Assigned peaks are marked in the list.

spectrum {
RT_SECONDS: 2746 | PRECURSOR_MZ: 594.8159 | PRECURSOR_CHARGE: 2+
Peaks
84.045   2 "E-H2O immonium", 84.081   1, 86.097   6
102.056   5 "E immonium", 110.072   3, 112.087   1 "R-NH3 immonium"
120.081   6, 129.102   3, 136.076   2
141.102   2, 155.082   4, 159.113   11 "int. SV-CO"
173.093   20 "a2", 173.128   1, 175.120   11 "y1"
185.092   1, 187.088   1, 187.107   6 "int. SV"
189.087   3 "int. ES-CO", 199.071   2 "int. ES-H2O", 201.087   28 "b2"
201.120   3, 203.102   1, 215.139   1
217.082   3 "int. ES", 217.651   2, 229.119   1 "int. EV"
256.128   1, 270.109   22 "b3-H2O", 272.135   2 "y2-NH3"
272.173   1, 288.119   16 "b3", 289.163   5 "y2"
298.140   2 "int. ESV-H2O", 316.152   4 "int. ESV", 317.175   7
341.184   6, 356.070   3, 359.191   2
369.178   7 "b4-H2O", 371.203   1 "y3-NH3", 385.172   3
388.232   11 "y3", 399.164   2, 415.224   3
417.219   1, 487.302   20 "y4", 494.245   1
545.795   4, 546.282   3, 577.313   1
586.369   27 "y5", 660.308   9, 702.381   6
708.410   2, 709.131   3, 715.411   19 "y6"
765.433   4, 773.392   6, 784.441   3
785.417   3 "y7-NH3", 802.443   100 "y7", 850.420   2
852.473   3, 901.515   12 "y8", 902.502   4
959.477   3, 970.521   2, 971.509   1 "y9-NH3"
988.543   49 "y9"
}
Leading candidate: AESVSEVVVNR (confidence 0.99)
Mods: none | Mass error: +2.2 ppm | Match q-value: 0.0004 | Protein: DNA-directed RNA polymerase, mitochondrial (POLRMT, O00411) | Taxon: Homo sapiens | Order not shown by the fragments: A1-E2

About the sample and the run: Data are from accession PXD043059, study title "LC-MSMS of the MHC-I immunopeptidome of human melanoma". The sample comes from Homo sapiens. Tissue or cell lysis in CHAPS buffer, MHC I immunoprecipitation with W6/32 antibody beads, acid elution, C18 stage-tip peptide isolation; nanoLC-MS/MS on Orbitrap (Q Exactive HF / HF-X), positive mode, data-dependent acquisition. The sample: extract: MHC class I immunoprecipitated peptides. There was no protease digestion in this experiment.